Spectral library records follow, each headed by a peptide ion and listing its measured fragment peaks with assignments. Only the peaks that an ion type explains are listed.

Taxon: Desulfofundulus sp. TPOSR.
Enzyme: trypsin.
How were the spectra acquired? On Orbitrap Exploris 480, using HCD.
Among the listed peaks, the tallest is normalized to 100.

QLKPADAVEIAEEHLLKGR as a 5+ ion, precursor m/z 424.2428
	102.055,28 "immonium E"
	110.072,9 "immonium H"
	201.088,10 "int(AE)"
	232.142,11 "y2"
	351.536,8 "y9 3+"
	353.700,5 "b7-H2O 2+"
	360.238,11 "y3"
	362.236,34 "y6 2+"
	362.704,7 "b7 2+"
	389.236,12 "y10 3+"
	396.154,6 "int(EEH)"
	403.730,6 "b8-NH3 2+"
	417.753,15 "y7-H2O 2+"
	426.759,14 "y7 2+"
	467.192,8 "int(AEEH)"
	467.756,12 "b9-H2O 2+"
	473.323,20 "y4"
	482.275,25 "y8-H2O 2+"
	491.281,52 "y8 2+"
	521.311,7 "b5-NH3"
	526.799,100 "y9 2+"
	583.339,20 "y10 2+"
	586.403,23 "y5"
	636.331,11 "b6-NH3"
	638.857,10 "y11-H2O 2+"
	647.863,14 "y11 2+"
	707.377,17 "b7-NH3"
	723.465,11 "y6"
	724.411,18 "b7"
	806.448,8 "b8-NH3"
	823.467,7 "b8"
ID confidence: 0.99

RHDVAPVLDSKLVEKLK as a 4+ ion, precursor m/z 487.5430
	129.103,54 "y1-H2O"
	205.102,37 "b3 2+"
	254.636,47 "b4 2+"
	260.197,24 "y2"
	290.155,23 "b5 2+"
	409.194,100 "b3"
	456.955,20 "y12 3+"
	472.810,15 "y8 2+"
	508.264,37 "b4"
	562.276,33 "b5-NH3"
	579.302,51 "b5"
	586.867,36 "y10 2+"
	636.404,21 "y11 2+"
	684.931,53 "y12 2+"
	729.482,17 "y6"
ID confidence: 0.99

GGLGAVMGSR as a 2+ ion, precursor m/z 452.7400
	101.072,6 "int(GA-CO)"
	104.054,10 "immonium M"
	129.067,4 "int(GA)"
	143.119,13 "int(GL-CO)"
	171.114,9 "int(GL)"
	175.120,16 "y1"
	228.136,12 "b3"
	285.159,8 "b4"
	319.173,16 "y3"
	328.199,8 "a5"
	356.195,8 "b5"
	443.732,12 "precursor-H2O 2+"
	450.215,35 "y4"
	549.284,44 "y5"
	620.319,26 "y6"
	677.344,100 "y7"
	790.436,4 "y8"
ID confidence: 0.99